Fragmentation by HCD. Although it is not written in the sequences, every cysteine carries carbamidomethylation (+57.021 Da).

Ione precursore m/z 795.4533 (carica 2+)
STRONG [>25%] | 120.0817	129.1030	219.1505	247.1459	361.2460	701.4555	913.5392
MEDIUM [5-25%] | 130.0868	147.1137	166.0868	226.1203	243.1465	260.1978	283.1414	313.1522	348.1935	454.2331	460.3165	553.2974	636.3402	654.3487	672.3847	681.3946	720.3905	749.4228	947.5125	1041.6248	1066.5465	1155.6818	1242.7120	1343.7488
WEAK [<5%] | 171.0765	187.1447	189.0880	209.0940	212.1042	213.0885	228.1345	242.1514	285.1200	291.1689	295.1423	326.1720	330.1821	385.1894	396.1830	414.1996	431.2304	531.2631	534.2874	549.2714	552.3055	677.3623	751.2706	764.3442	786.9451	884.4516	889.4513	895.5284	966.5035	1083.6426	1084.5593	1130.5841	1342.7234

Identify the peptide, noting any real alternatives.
{"FVTSNKPDLQVTIK": 0.99}

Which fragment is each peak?
y1 = 147.1137, y2 = 260.1978, y3 = 361.2460, y4 = 460.3165, y6 = 701.4555, y8 = 913.5392, y9 = 1041.6248, y10 = 1155.6818, y11 = 1242.7120, y12 = 1343.7488, y12++ = 672.3847, b2 = 247.1459, b3 = 348.1935, b5 = 549.2714, b6 = 677.3623, b8 = 889.4513, b10 = 1130.5841, y1-H2O = 129.1030, y1-NH3 = 130.0868, y8-H2O = 895.5284, b3-H2O = 330.1821, b5-H2O = 531.2631, a2 = 219.1505, parent-NH3++ = 786.9451, int(TS-H2O) = 171.0765, int(TS) = 189.0880, int(PD) = 213.0885, int(QV) = 228.1345, int(LQ) = 242.1514, int(NK) = 243.1465, int(PDL) = 326.1720, int(TSNK) = 431.2304, int(PDLQ) = 454.2331, int(PDLQV) = 553.2974, int(PDLQVT) = 654.3487, imm(F) = 120.0817

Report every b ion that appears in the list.
b2, b3, b5, b6, b8 and b10.

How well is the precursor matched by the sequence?
The calculated m/z is 795.4485, so the error is +6.0 ppm.

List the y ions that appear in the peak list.
y1, y2, y3, y4, y6, y8, y9, y10, y11 and y12.

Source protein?
Interferon regulatory factor 2 (IRF2, P14316), residues 280 to 293.